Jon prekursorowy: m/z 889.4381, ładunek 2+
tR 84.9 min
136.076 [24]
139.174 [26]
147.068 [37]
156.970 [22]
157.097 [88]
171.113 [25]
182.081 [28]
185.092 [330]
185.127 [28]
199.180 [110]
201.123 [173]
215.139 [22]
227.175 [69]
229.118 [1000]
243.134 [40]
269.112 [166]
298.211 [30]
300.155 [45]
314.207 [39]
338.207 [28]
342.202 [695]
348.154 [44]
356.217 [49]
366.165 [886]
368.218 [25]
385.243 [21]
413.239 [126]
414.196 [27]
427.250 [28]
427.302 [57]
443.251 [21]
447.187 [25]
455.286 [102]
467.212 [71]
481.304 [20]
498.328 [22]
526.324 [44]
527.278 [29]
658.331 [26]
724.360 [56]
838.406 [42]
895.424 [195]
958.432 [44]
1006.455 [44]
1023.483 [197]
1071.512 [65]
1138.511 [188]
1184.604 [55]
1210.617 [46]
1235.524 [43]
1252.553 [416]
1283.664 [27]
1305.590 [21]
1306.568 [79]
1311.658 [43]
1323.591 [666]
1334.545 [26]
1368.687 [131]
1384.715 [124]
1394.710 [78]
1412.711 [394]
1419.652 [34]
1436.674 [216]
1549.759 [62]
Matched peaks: 229.12: b2+, 366.17: y3+, 342.20: b3+, 1323.59: y12+, 1252.55: y11+, 1412.71: b13+, 185.09: internal-PS, 1436.67: y13+, 1023.48: y9+, 895.42: y8+, 1138.51: y10+, 201.12: a2+, 269.11: y2+, 1384.72: a13+, 199.18: internal-II-CO, 455.29: b4+, 157.10: internal-PS-CO, 1306.57: y12-NH3+, 1394.71: b13-H2O+, 467.21: y4+, 227.18: internal-II, 1549.76: y14+, 724.36: y6+, 356.22: internal-EII, 1210.62: b11+, 300.16: internal-TTP, 348.15: y3-H2O+, 1006.46: y9-NH3+, 526.32: b5+, 1311.66: b12+, 1235.52: y11-NH3+, 838.41: y7+, 243.13: internal-EI, 314.21: a3+, 1419.65: y13-NH3+, 298.21: internal-IIA, 338.21: internal-EII-H2O, 182.08: y1+, 185.13: internal-IA, 414.20: internal-IAND, 1283.66: a12+, 136.08: Imm-Y, 215.14: internal-EI-CO, 498.33: a5+, 1305.59: y12-H2O+
Interpretation: VEIIANDQGNRTTPSY [0.75] / VEILANDQGNRTTPSY [0.20]
The sequence fits with Ile and with Leu.
Neutral mass: 1776.862 Da

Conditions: The material is from Homo sapiens. The sample: material: brain; extract: sarkosyl-insoluble fraction; method: label-free LC-MS/MS, Q Exactive Plus. Proteins were digested with trypsin. Fragmentation was carried out by HCD.